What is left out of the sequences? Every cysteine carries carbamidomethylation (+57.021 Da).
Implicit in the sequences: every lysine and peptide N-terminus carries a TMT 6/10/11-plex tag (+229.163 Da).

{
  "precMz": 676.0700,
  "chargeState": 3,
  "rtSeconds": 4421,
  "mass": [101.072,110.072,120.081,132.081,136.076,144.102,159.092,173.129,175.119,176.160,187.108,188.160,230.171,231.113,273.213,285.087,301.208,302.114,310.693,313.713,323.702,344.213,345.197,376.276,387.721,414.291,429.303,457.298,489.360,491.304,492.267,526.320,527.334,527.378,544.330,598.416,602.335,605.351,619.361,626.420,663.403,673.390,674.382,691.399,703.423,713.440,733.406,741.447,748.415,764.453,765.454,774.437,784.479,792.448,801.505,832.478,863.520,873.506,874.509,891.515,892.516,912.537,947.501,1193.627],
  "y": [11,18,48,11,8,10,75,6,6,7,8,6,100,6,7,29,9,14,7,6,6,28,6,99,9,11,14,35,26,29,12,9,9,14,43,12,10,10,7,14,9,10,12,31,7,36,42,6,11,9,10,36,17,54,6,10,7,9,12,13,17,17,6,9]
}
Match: ALLADAQIM[Oxidation]LDHLK (90%)
Modifications: oxidation on M9 | Calculated mass: 2025.1698 Da | Error: +9.0 ppm | Share of listed intensity explained: 34% | Backbone bonds with an ion: 11 of 13 | Species: Mus musculus | Precursor neutral mass: 2025.188 Da
Identified fragments: 376.28: y1, 489.36: y2, 626.42: y3, 313.71: y3 2+, 741.45: y4, 301.21: b1, 414.29: b2, 527.38: b3, 598.42: b4, 713.44: b5, 784.48: b6, 912.54: b7, 273.21: a1, 101.07: Imm-Q, 110.07: Imm-H, 230.17: whole tag
Likely co-fragmented peptide: NISFTVWDVGGQDK, 3+, precursor 675.37. Ions: 457.30: b2, 491.30: y2, 544.33: b3, 619.36: y3, 691.40: b4, 733.41: y5, 792.45: b5, 832.48: y6, 891.52: b6, 947.50: y7

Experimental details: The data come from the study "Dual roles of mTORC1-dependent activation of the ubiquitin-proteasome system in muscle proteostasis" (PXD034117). Sample from Mus musculus. The peptides come from proteins digested with trypsin. MS/MS acquired on Q Exactive HF.